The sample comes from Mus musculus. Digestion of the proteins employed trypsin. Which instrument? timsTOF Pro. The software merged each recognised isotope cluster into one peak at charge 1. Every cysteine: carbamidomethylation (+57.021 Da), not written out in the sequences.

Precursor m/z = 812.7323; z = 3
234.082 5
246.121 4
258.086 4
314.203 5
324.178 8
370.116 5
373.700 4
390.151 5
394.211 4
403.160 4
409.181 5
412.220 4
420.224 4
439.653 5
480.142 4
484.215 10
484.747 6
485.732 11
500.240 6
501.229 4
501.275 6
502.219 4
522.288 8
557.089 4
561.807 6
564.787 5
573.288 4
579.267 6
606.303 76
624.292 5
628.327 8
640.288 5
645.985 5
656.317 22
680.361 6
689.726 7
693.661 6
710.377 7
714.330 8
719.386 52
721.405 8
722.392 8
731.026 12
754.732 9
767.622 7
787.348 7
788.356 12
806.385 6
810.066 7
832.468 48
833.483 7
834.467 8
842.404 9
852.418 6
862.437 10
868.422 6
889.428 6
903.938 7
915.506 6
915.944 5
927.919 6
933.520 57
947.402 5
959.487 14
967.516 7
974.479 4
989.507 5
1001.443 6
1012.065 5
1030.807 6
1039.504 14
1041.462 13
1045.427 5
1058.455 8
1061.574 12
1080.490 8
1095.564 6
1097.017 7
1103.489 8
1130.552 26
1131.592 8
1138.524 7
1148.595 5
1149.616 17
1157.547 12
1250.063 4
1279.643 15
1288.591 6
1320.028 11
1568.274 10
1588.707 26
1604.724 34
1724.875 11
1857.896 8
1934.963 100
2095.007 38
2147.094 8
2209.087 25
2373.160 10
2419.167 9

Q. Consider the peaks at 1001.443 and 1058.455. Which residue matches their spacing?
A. gap=57.012; residue=glycine (G); residue mass=57.021

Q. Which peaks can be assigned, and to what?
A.
ion	m/z
y16	1934.963
y4	606.303
y7	933.520
y5	719.386
y6	832.468
y17	2095.007
b14	1604.724
int(PNKCGV)	656.317
y10	1279.643
y16-NH3 2+	959.487
y17-NH3 2+	1039.504
b9-NH3	1041.462
y8	1061.574
b10	1157.547
b4-H2O	484.215
y14 2+	862.437
y9-NH3	1131.592
y8-H2O 2+	522.288
b18-NH3 2+	1080.490
b9	1058.455
b11	1288.591
b10 2+	579.267
y7-H2O	915.506
b8	1001.443
a3	314.203
b16 2+	915.944
y9	1148.595
b8 2+	501.229
y3	420.224

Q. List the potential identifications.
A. EVLCPNKCGVMSQTLIWCLK
Confidence in the match: 99%

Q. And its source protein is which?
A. Izumo sperm-egg fusion protein 1 (Izumo1, Q9D9J7), residues 132 to 151.